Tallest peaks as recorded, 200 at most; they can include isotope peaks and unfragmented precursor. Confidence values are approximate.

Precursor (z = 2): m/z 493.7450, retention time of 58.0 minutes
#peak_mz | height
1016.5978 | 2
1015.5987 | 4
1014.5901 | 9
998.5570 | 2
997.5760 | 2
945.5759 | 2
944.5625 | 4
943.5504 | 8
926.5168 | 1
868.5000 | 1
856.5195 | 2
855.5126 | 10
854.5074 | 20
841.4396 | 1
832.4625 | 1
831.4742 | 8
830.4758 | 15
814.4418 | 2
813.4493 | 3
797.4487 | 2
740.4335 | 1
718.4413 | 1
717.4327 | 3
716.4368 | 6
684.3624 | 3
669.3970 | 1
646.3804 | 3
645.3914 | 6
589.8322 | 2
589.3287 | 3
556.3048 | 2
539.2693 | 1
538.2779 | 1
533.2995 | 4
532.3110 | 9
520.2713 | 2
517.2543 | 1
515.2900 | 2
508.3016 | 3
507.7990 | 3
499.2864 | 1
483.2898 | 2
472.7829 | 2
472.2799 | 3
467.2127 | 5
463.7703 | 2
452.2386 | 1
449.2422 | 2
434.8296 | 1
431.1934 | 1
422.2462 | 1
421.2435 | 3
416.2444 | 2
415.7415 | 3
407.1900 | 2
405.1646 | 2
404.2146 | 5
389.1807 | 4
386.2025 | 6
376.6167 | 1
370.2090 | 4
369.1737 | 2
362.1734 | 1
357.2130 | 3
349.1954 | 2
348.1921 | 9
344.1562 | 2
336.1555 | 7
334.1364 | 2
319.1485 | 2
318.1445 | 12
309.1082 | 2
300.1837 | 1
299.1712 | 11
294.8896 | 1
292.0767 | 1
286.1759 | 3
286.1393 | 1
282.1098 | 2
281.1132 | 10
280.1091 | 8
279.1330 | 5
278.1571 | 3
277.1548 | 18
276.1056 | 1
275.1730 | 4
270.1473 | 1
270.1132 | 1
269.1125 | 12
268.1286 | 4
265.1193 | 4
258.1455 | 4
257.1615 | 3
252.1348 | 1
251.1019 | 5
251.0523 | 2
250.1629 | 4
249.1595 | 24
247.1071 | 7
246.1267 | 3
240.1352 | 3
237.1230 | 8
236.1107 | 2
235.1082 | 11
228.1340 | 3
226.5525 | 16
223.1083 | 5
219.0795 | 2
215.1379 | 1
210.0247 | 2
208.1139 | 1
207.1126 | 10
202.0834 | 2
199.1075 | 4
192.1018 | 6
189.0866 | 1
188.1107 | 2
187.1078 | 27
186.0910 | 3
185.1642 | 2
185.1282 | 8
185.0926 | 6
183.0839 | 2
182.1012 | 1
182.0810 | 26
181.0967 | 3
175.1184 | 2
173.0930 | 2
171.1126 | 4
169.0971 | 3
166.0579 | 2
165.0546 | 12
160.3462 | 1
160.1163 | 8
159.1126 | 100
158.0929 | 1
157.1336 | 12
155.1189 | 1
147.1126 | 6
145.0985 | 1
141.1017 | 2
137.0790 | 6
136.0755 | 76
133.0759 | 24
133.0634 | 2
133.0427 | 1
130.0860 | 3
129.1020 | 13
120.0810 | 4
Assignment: YTAIAPTSY
Confidence: 80%
Competing matches: anything else [20%]
Precursor neutral mass: 985.475 Da
Ion assignments:
- imm(Y), 136.0755
- imm(Y) iso1, 137.0790
- y1, 182.0810
- y1 iso1, 183.0839
- a2, 237.1230
- b2-18, 247.1071
- y2-18, 251.1019
- b2, 265.1193
- PTS-18 internal, 268.1286
- y2, 269.1125
- y2 iso1, 270.1132
- PTS internal, 286.1393
- TAI internal, 286.1759
- b3-18, 318.1445
- b3-18 iso1, 319.1485
- b3, 336.1555
- TAIA internal, 357.2130
- a4, 421.2435
- a4 iso1, 422.2462
- b4, 449.2422
- y4, 467.2127
- b5, 520.2713

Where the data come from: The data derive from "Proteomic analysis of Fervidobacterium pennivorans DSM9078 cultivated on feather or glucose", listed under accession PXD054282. This sample is of Fervidobacterium pennivorans DSM 9078 origin. Sample details: strain: DSM 9078; genome: CP003260. Protease used: trypsin. MS used: Orbitrap Exploris 480.